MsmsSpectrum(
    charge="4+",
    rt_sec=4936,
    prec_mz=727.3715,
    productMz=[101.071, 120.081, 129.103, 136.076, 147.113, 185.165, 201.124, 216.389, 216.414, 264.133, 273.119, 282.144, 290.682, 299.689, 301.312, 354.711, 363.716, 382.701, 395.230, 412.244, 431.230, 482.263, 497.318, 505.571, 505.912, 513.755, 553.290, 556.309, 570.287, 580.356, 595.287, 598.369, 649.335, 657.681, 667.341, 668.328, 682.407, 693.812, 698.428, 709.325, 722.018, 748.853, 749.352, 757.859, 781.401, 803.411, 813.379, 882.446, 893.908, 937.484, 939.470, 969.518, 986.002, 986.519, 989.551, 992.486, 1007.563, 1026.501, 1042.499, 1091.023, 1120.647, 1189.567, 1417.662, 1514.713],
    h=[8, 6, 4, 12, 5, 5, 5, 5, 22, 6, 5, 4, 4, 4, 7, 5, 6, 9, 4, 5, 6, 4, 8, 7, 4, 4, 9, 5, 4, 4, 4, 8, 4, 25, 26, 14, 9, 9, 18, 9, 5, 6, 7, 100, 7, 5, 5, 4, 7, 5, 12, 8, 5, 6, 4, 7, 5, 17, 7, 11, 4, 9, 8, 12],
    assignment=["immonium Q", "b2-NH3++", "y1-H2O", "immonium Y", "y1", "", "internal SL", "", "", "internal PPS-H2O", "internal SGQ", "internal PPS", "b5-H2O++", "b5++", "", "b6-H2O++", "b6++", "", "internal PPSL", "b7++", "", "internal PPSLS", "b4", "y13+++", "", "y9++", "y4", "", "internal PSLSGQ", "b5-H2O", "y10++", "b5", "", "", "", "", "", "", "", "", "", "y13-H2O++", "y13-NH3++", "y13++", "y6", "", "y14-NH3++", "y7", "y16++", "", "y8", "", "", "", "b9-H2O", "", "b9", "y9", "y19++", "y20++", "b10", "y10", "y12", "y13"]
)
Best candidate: VRLQTQPPSLSGQPPMYSGTLDCFRK (0.99)
Mods: none | Formula: C127H204N36O38S2 | Calculated mass: 2905.4579 Da | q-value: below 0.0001 | Source protein: Mitochondrial carnitine/acylcarnitine carrier protein (Slc25a20, Q9Z2Z6) | Residues: 36-61 | Stretches of unproven order: V1-Q4, P8-S9, S11-Q13, P15-M16, L21-D22, C23-R25

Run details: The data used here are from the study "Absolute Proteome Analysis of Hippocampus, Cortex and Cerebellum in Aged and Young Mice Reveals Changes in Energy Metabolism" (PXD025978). This sample is of Mus musculus origin. The sample was digested using trypsin. Fragmentation: HCD; instrument: Q Exactive HF.